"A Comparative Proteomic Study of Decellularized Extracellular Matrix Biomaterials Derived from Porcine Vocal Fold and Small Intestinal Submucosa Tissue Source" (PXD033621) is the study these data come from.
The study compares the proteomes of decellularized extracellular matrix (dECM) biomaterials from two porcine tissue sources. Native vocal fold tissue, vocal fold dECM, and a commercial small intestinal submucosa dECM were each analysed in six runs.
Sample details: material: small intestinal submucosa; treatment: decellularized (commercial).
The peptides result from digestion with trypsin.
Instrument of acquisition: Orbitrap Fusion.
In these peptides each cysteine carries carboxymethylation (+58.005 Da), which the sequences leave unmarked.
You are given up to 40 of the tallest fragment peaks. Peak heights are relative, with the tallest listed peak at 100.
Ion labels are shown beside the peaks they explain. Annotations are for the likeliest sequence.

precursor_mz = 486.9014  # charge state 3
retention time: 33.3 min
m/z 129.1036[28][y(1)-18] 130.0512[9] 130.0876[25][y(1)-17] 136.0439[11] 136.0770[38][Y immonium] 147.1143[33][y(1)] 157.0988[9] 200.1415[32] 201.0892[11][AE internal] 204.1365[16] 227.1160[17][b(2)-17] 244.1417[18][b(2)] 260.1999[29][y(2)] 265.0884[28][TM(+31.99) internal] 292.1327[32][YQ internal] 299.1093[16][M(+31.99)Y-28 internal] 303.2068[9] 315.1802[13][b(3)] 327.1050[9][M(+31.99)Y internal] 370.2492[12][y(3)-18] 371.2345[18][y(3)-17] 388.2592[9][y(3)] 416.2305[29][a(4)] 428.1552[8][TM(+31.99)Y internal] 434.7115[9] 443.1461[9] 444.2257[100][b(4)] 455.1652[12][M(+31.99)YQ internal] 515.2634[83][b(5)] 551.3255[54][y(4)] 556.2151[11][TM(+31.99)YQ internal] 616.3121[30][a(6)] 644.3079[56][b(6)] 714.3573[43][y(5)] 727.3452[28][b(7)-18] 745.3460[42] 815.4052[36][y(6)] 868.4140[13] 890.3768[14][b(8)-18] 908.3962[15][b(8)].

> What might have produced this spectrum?
SRAEAETM(+31.99)YQIK
Estimated confidence: 90%

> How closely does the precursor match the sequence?
+0.2 ppm, based on a calculated m/z of 486.9013.

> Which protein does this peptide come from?
Keratin, type II cytoskeletal 8 (KRT4, A0A8D0U081), residues 260 to 271 (other genes whose proteins hold it: 12).

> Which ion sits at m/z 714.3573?
The peak at m/z 714.3573 is y(5): the last 5 residues (MYQIK), charge 1+.